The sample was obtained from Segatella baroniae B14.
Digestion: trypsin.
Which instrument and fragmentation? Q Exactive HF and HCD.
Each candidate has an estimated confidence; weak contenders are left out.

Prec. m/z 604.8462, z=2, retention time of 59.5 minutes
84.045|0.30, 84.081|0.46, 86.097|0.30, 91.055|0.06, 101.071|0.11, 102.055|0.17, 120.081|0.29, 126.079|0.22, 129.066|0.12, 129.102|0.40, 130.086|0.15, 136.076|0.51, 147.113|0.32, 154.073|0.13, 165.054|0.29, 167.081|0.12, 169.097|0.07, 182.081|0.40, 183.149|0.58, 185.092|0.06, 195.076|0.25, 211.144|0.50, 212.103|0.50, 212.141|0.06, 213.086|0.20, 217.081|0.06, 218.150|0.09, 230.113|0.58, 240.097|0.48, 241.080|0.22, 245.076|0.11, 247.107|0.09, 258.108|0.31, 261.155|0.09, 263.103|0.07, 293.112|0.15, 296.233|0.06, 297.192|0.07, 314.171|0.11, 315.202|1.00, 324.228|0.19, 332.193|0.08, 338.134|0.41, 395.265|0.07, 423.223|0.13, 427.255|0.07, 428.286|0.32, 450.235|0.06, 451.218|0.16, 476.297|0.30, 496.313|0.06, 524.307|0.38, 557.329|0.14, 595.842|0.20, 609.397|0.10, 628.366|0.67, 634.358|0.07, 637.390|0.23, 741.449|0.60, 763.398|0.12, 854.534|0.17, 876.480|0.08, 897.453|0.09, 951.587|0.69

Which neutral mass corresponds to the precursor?
First m/z − 1.00728, then × 2: 1207.678 Da.

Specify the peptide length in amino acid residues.
A total of 11 residues.

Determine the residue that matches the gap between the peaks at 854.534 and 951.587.
Gap: 97.053 | Match: proline (P) | Residue mass: 97.053

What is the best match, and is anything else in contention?
QEPLIAELPAK - 99%

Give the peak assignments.
315.20 is y3; 951.59 is y9; 628.37 is y6; 741.45 is y7; 183.15 is int. PL-CO; 230.11 is a2; 211.14 is int. PL; 240.10 is b2-H2O; 84.08 is imm(K-NH3); 338.13 is b3-NH3; 129.10 is y1-H2O; 524.31 is int. PLIAE; 428.29 is y4; 147.11 is y1; 258.11 is b2; 84.05 is imm(E-H2O); 476.30 is y9 2+; 86.10 is imm(L/I); 637.39 is int. PLIAEL; 241.08 is b2-NH3; 595.84 is parent-H2O 2+; 324.23 is int. PLI; 854.53 is y8; 102.06 is imm(E); 451.22 is b4-NH3; 130.09 is y1-NH3; 557.33 is y5; 763.40 is b7-H2O; 314.17 is int. IAE; 101.07 is a1; 218.15 is y2; 876.48 is b8-H2O; 634.36 is b6-H2O; 297.19 is y3-H2O; 169.10 is int. PA; 427.26 is int. LIAE; 395.27 is int. PLIA; 450.24 is b4-H2O

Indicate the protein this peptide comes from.
Peptidase, M16 family (PBR_1208, D8DZ96), residues 504 to 514.

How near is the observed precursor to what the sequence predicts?
Since the calculated m/z is 604.8479, the error works out to -2.8 ppm.

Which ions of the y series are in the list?
y1, y2, y3, y4, y5, y6, y7, y8 and y9.

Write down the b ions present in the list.
b2.